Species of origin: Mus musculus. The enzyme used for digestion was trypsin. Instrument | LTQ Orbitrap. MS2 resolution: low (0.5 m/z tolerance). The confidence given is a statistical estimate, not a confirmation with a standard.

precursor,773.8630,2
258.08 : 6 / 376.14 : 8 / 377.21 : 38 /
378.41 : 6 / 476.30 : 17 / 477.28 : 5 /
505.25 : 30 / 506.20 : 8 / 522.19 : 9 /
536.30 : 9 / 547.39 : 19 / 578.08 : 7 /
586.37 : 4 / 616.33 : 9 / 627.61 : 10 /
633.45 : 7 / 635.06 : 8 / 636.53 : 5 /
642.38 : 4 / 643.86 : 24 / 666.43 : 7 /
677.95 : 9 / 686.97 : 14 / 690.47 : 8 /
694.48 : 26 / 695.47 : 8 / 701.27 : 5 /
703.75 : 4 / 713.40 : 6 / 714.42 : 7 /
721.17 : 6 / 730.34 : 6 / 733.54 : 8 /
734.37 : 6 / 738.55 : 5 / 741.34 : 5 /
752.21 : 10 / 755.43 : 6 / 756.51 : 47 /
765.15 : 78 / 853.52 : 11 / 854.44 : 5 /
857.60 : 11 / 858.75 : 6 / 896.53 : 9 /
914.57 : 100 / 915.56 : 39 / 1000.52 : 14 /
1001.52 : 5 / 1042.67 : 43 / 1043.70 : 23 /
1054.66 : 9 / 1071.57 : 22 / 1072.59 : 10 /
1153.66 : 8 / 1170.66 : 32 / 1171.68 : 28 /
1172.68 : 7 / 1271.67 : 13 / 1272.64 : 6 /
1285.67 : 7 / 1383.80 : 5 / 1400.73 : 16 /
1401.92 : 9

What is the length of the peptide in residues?
Residues: 13.

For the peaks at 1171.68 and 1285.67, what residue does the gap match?
It works out to 113.99, which fits asparagine (N) (residue mass 114.04).

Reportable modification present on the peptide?
Yes, it bears propionamide on C1.

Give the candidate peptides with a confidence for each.
C(+71.04)SNEKGYFAVTEK
ID confidence: 0.90

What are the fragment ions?
376.14 b3; 377.21 y3; 378.41 y3 13C; 476.30 y4; 505.25 b4; 506.20 b4 13C; 522.19 y9^2; 536.30 b9^2; 547.39 y5; 616.33 b5-NH3; 633.45 b5; 636.53 b11^2; 677.95 y12-H2O^2; 686.97 y12^2; 690.47 b6; 694.48 y6; 695.47 y6 13C; 765.15 parent-H2O^2; 853.52 b7; 854.44 b7 13C; 857.60 y7; 858.75 y7 13C; 896.53 y8-H2O; 914.57 y8; 915.56 y8 13C; 1000.52 b8; 1001.52 b8 13C; 1042.67 y9; 1043.70 y9 13C; 1071.57 b9; 1072.59 b9 13C; 1170.66 b10; 1171.68 y10; 1172.68 y10 13C; 1271.67 b11; 1272.64 b11 13C; 1285.67 y11; 1383.80 b12-NH3; 1400.73 b12; 1401.92 b12 13C